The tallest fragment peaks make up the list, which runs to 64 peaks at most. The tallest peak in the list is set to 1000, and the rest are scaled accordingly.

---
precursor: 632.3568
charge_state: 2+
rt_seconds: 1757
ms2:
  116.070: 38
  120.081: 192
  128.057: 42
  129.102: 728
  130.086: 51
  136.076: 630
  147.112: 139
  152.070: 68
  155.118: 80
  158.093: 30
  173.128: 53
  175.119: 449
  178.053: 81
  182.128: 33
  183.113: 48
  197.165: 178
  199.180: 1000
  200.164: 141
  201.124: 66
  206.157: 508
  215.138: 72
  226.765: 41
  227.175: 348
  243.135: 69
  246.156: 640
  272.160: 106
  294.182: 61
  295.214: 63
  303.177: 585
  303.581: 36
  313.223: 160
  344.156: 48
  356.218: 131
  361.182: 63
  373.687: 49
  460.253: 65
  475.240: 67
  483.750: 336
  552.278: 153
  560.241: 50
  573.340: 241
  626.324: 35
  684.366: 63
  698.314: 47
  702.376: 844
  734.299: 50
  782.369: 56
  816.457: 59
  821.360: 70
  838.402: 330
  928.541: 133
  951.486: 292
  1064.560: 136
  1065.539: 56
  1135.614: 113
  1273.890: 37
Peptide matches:
#1 KAILGYLSDQR [secure]
Modified residues: none
Monoisotopic mass: 1262.6983 Da
Bonds covered: 6 of 10
Protein's organism: Pyrococcus furiosus
Neutral mass: 1262.699 Da
Order taken from the database: G5-D9
Assigned peaks: {"175.119": "y1", "303.177": "y2", "838.402": "y7", "951.486": "y8", "1064.560": "y9", "1135.614": "y10", "313.223": "b3", "158.093": "y1-NH3", "182.128": "b2-H2O", "183.113": "b2-NH3", "295.214": "b3-H2O", "136.076": "immonium Y"}

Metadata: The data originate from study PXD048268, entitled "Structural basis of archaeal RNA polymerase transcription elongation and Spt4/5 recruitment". Sample origin: Pyrococcus furiosus. Conditions of this sample: material: His-tag affinity eluate from cell lysate; genotype: His-tagged rpoD (RNA polymerase subunit D); treatment: pulldown bait: His-tagged RNA polymerase; time: 12 hours growth; medium: half-strength SME with yeast extract, peptone, pyruvate; setting: 95 °C, anaerobic. Proteolysis: trypsin. The peptides were measured on Q Exactive HF.